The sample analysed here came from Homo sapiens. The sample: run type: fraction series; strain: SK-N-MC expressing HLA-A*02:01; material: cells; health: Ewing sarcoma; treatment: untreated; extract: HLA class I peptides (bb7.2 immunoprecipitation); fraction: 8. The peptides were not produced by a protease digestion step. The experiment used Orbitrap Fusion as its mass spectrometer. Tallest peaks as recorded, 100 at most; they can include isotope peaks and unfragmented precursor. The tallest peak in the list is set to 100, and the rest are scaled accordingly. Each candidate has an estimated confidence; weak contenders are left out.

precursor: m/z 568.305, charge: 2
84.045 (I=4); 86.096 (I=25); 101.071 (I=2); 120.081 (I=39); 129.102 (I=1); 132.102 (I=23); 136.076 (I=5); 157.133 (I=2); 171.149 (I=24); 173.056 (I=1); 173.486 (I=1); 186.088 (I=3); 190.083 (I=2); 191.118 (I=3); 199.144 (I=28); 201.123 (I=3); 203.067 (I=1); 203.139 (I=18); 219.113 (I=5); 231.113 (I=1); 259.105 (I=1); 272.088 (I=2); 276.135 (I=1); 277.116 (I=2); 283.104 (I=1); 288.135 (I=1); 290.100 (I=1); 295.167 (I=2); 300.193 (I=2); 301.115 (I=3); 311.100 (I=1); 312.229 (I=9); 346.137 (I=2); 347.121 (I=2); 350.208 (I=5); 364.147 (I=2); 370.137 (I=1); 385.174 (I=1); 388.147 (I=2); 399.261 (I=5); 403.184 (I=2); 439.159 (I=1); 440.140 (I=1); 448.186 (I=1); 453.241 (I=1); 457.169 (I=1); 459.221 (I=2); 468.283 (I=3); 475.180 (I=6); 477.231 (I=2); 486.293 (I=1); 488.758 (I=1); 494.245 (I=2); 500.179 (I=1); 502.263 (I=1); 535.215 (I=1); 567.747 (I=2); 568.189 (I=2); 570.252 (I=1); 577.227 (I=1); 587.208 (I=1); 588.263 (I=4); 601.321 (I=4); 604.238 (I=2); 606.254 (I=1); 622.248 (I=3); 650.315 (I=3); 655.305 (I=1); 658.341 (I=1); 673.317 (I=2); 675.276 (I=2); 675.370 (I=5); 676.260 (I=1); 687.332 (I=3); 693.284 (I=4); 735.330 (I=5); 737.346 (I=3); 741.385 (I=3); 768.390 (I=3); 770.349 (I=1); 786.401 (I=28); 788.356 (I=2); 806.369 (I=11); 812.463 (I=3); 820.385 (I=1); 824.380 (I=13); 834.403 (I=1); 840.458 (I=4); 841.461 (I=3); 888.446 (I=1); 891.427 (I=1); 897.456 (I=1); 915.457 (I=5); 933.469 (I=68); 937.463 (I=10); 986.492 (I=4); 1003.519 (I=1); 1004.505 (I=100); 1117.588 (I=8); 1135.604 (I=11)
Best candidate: VVISSDGQFAL (99%)
Chemical formula: C51H82N12O17
Calculated mass: 1134.5921 Da
Explained intensity: 81%
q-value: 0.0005
Protein: Small ribosomal subunit protein RACK1 (RACK1, P63244)
Protein's organism: Homo sapiens
Stretches of unproven order: none
Fragment annotation: Q-NH3 immonium = 84.045, L/I immonium = 86.096, Q immonium = 101.071, F immonium = 120.081, y1 = 132.102, a2 = 171.149, internal-DG = 173.056, internal-GQ = 186.088, internal-FA-CO = 191.118, b2 = 199.144, internal-IS = 201.123, internal-SD = 203.067, y2 = 203.139, internal-FA = 219.113, internal-SSD-H2O = 272.088, internal-QF = 276.135, internal-SSD = 290.100, internal-VIS = 300.193, internal-DGQ = 301.115, b3 = 312.229, internal-SSDG = 347.121, y3 = 350.208, internal-SDGQ = 388.147, b4 = 399.261, internal-ISSD = 403.184, internal-DGQF = 448.186, b5-H2O = 468.283, b5 = 486.293, b6 = 601.321, y6 = 650.315, b7 = 658.341, y7 = 737.346, b8-H2O = 768.390, b8 = 786.401, y8-H2O = 806.369, y8 = 824.380, b9-H2O = 915.457, b9 = 933.469, y9 = 937.463, b10-H2O = 986.492, b10 = 1004.505, p = 1135.604